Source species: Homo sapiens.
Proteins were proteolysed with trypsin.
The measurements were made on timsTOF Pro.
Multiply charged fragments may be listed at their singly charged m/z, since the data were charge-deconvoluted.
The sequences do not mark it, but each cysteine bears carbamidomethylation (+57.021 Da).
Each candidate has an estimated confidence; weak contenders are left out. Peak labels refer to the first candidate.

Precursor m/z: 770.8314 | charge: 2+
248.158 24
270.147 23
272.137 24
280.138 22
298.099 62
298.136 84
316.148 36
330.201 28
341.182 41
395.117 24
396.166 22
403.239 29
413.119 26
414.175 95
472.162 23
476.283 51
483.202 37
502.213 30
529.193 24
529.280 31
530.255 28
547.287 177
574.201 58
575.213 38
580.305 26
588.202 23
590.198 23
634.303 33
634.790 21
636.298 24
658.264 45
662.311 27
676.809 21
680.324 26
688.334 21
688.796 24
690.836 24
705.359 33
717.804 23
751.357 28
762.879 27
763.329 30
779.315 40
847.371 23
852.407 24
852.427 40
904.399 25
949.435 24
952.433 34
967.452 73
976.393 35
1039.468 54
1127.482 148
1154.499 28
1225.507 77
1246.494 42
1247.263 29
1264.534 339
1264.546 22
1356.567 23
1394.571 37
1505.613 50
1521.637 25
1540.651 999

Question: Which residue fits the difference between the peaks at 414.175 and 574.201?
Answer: Gap of 160.026 observed, consistent with residue mass 160.031 for cysteine (C) with carbamidomethylation.

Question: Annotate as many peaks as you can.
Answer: y4 476.283, y6 +ND 705.359, y7 +F 852.427, y8 +N(+0.98) 967.452, y9 +C 1127.482, y10 +H 1264.534, b3 +FEH 414.175, b4 +C 574.201, y6-NH3 688.334, y8-H2O 949.435, b3-H2O 396.166, parent 1540.651

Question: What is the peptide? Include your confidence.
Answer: FEHCN(+0.98)FNDVTTR
Conf.: 98%
Close rivals: none in contention

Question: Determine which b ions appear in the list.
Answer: b3 and b4.